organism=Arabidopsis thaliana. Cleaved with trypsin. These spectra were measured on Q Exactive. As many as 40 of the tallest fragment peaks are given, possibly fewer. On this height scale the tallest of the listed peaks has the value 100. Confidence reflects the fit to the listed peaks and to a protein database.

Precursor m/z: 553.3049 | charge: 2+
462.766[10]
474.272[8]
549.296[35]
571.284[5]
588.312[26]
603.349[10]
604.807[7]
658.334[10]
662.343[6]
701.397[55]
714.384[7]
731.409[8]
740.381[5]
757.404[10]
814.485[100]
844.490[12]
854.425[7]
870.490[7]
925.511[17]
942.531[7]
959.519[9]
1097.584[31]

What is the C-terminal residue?
That is arginine (R).

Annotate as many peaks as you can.
474.272 (y4), 588.312 (y5 +N), 701.397 (y6 +I), 814.485 (y7 +I), 942.531 (y8 +Q), 571.284 (y5-NH3), 925.511 (y8-NH3), 462.766 (y8-H2O^2+)

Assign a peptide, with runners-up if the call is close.
YQIINGLER
Probability: 0.99

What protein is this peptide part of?
Protein RETICULATA, chloroplastic (RE, B9DFK5), residues 380 to 388; the same sequence is also encoded elsewhere (other genes: 4).

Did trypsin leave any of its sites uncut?
None.

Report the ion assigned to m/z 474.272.
m/z 474.272 represents y4, namely the last 4 residues (GLER), charge 1+.

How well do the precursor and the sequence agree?
Calculated m/z 553.3037 implies an error of +2.2 ppm.